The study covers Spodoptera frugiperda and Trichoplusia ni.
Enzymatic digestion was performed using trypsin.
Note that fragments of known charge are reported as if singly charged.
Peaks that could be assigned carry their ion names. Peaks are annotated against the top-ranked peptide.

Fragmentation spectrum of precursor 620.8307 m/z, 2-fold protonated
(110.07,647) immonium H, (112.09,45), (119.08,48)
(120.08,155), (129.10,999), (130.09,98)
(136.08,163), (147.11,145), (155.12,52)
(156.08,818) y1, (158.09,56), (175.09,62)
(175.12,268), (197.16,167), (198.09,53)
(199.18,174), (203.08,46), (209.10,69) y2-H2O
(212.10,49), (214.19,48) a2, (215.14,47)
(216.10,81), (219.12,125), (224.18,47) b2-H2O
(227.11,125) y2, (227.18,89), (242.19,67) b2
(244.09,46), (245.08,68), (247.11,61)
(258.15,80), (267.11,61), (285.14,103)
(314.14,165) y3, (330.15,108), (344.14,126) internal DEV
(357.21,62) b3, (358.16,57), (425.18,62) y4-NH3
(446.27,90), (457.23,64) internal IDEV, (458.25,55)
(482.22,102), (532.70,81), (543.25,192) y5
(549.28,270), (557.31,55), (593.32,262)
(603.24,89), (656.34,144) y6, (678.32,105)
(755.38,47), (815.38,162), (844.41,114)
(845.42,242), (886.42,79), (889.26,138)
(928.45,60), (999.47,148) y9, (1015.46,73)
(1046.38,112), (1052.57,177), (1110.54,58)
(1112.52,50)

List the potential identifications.
KIDEVITQSAH
Est. probability: 0.99